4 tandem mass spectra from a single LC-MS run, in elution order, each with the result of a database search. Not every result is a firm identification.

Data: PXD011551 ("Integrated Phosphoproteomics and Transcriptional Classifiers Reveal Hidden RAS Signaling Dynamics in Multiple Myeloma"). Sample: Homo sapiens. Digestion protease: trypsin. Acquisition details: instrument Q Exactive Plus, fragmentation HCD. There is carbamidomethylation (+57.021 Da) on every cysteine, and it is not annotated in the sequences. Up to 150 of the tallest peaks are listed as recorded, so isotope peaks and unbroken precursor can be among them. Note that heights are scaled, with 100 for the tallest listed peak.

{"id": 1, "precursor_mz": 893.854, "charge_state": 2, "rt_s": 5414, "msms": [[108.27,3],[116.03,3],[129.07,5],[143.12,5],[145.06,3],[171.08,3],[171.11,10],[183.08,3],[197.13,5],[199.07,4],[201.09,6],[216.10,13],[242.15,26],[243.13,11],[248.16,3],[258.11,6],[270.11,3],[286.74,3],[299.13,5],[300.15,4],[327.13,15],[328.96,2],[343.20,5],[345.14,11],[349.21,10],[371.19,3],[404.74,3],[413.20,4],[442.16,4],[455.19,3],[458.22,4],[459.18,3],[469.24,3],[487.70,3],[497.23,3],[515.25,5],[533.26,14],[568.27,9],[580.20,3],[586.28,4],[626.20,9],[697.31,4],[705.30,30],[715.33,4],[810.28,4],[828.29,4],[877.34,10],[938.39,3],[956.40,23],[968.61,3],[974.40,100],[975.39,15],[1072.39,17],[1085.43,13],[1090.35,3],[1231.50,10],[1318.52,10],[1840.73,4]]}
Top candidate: AGLESGAEPGDGDS[+79.9663]DTTK
Probability correct: 0.95
Competing matches: -
PTMs: phosphorylation on S14
Theoretical neutral mass: 1785.6942 Da
Matched intensity: 74%
Taxon: Homo sapiens
Precursor neutral mass: 1785.693 Da
Interpreted peaks: y2 248.16, y3 349.21, y10 1072.39, b2 129.07, b3 242.15, b4 371.19, b5 458.22, b6 515.25, b7 586.28, b8 715.33, y5-H3PO4 533.26, y7-H3PO4 705.30, y9-H3PO4 877.34, y10-H3PO4 974.40, y10-H3PO4^2 487.70, y13-H3PO4 1231.50, y14-H3PO4 1318.52, b6-H2O 497.23, b7-H2O 568.27, b8-H2O 697.31, a4 343.20, int GL-CO 143.12, int SG 145.06, int GL 171.11, int AE-H2O 183.08, int AE 201.09, int SGA 216.10, int LE 243.13, int GAE 258.11, int PGD 270.11, int GLE 300.15, int PGDG 327.13, int ESGA 345.14, int PGDGD 442.16

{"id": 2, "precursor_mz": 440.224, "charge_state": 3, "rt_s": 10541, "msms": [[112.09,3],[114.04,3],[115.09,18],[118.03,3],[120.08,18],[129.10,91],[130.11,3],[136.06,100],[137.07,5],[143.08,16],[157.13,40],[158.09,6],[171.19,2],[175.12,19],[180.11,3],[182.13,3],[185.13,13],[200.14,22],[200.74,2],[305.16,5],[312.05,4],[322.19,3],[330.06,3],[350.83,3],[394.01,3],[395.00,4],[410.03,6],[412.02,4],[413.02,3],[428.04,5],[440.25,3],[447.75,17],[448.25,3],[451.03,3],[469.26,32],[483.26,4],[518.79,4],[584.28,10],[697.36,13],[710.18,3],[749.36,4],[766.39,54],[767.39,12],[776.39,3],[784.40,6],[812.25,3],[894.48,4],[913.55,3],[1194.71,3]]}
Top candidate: LAAAKS[+79.9663]LDFFR
Probability correct: 0.99
Competing matches: -
PTMs: phosphorylation on S6
Theoretical neutral mass: 1317.6482 Da
Matched intensity: 52%
Taxon: Homo sapiens
Precursor neutral mass: 1317.650 Da
Interpreted peaks: y1 175.12, y2 322.19, y3 469.26, y4 584.28, y5 697.36, b2 185.13, y1-NH3 158.09, y2-NH3 305.16, y6-H3PO4 766.39, y7-H3PO4 894.48, y7-H3PO4^2 447.75, y8-H3PO4^2 483.26, a2 157.13, int AA-CO 115.09, int AA 143.08, int AK 200.14, imm R-NH3 112.09, imm F 120.08, y7-H3PO4^2 iso1 448.25, y6-H3PO4 iso1 767.39

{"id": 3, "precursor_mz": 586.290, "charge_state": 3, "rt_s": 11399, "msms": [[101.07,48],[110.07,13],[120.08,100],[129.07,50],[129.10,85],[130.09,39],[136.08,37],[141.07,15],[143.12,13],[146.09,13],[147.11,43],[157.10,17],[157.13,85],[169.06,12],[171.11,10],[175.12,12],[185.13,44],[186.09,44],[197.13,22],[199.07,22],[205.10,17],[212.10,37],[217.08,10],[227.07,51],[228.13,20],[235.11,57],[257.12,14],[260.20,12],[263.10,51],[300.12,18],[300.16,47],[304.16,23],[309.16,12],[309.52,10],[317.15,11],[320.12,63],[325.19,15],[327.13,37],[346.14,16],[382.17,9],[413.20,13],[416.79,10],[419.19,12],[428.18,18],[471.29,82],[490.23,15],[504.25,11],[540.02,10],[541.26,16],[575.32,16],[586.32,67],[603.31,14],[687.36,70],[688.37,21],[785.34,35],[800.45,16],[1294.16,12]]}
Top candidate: LADFGVAGQLTDT[+79.9663]QIK
Probability correct: 0.98
Competing matches: -
PTMs: phosphorylation on T13
Theoretical neutral mass: 1755.8444 Da
Matched intensity: 53%
Precursor neutral mass: 1755.848 Da
Interpreted peaks: y1 147.11, y2 260.20, y6 785.34, b2 185.13, b3 300.16, b5 504.25, b6 603.31, y1-H2O 129.10, y1-NH3 130.09, y4-H3PO4 471.29, y6-H3PO4 687.36, y7-H3PO4 800.45, a2 157.13, a6 575.32, int GVA 228.13, int AGQ 257.12, int FGV 304.16, int DFG 320.12, int DFGV 419.19, imm Q 101.07, imm F 120.08, y6-H3PO4 iso1 688.37

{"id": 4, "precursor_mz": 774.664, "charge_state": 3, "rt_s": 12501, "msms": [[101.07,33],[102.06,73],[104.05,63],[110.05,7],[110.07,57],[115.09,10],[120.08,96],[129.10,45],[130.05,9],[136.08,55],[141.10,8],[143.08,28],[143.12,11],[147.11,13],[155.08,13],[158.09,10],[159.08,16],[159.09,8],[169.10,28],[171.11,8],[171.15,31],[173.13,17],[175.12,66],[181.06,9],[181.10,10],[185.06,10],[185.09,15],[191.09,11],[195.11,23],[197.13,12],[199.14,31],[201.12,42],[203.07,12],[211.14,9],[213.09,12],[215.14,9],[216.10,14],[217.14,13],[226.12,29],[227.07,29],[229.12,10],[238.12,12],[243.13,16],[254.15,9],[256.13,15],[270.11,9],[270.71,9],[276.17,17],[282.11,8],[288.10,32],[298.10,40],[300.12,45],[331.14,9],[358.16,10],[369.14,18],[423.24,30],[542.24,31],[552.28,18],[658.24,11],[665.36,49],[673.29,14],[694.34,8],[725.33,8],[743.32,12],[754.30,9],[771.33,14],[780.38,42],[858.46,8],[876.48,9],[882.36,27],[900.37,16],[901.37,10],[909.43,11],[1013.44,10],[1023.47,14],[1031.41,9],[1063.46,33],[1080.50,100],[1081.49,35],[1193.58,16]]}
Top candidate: SMS[+79.9663]APSDLEMIGNEDLEFTR
Probability correct: 0.35
Competing matches: SMSAPS[+79.9663]DLEMIGNEDLEFTR (prob. 0.35); S[+79.9663]MSAPSDLEMIGNEDLEFTR (prob. 0.30)
Taxon: Homo sapiens
Precursor neutral mass: 2320.970 Da
Interpreted peaks (first sequence): y1 175.12, y2 276.17, y3 423.24, y4 552.28, y5 665.36, y6 780.38, y7 909.43, y8 1023.47, y9 1080.50, y10 1193.58, y1-NH3 158.09, y9-NH3 1063.46, b3-H3PO4 288.10, b7-H3PO4 658.24, b8-H3PO4 771.33, b9-H3PO4 900.37, b10-H3PO4 1031.41, a2 191.09, int APS-H2O 238.12, int APS 256.13, int PSD-H2O 282.11, int PSD 300.12, int DLE 358.16, int PSDLE 542.24, int PSDLEM 673.29, imm E 102.06, imm M 104.05, imm F 120.08, b9-H3PO4 iso1 901.37, y9 iso1 1081.49